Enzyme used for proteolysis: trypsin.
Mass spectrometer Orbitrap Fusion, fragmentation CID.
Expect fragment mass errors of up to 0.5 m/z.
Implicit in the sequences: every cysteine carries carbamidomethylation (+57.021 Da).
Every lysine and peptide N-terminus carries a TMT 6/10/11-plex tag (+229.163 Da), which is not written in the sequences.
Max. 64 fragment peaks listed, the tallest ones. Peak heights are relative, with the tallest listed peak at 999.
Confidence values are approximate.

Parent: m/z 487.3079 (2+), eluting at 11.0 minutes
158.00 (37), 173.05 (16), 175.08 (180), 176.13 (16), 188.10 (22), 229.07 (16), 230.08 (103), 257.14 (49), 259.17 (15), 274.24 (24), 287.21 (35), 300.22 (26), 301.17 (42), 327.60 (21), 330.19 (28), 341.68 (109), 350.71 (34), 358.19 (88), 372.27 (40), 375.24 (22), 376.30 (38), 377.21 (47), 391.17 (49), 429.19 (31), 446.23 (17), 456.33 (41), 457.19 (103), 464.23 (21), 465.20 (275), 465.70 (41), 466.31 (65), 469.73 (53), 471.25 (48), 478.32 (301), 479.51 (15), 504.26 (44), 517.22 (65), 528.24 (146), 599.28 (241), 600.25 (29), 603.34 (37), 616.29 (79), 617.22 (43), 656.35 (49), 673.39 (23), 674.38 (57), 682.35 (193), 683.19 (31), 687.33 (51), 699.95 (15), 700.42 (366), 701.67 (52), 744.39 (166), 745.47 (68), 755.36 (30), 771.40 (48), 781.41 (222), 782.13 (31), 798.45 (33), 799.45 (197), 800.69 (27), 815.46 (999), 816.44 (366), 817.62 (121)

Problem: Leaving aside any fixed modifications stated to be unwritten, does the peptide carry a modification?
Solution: No modification to report.

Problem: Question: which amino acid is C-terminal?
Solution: Arginine, R.

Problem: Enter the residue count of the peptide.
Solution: The peptide has 8 residues.

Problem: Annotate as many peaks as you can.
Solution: 158.00 [y1-NH3], 175.08 [y1], 257.14 [y2-NH3], 259.17 [a1], 274.24 [y2], 287.21 [b1], 330.19 [a2], 358.19 [b2], 375.24 [y3], 446.23 [y4], 457.19 [b3], 478.32 [prec-H2O++], 517.22 [y5], 528.24 [b4], 599.28 [b5], 600.25 [b5 isotope], 616.29 [y6], 617.22 [y6 isotope], 682.35 [b6-H2O], 683.19 [b6-H2O isotope], 687.33 [y7], 700.42 [b6], 771.40 [a7], 781.41 [b7-H2O], 799.45 [b7]

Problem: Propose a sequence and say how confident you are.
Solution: GAVAATVR
Certainty: 99%

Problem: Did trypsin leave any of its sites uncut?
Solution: No site was missed.